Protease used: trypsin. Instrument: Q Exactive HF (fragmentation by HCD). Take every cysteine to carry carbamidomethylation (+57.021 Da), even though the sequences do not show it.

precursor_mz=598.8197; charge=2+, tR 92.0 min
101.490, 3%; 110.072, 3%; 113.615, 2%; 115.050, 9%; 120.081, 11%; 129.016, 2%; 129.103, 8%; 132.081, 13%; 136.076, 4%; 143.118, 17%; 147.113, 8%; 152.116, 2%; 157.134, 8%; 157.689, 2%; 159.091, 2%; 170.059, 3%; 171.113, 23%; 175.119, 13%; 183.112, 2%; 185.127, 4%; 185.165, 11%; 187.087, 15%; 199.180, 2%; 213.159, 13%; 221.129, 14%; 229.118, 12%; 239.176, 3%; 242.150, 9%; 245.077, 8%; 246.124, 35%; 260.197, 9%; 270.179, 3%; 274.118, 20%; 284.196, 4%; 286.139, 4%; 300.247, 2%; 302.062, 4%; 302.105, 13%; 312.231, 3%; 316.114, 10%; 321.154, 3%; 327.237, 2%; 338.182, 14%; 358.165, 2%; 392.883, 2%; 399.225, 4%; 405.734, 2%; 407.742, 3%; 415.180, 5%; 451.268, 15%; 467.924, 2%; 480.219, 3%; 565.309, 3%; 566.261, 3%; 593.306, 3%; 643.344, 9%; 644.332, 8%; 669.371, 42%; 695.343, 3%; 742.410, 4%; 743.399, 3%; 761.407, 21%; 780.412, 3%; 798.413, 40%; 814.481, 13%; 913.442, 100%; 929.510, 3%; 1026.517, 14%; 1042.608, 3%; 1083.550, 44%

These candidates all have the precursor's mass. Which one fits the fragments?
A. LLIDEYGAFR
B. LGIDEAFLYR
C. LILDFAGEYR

B, peptide LGIDEAFLYR.

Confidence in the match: 0.99
Matched peaks:
* 120.081 = immonium F
* 136.076 = immonium Y
* 143.118 = a2
* 171.113 = b2
* 175.119 = y1
* 229.118 = internal ID
* 245.077 = internal DE
* 284.196 = b3
* 286.139 = internal GID
* 316.114 = internal DEA
* 321.154 = y2-NH3
* 338.182 = y2
* 399.225 = b4
* 415.180 = internal GIDE
* 451.268 = y3
* 669.371 = y5
* 798.413 = y6
* 913.442 = y7
* 1026.517 = y8
* 1083.550 = y9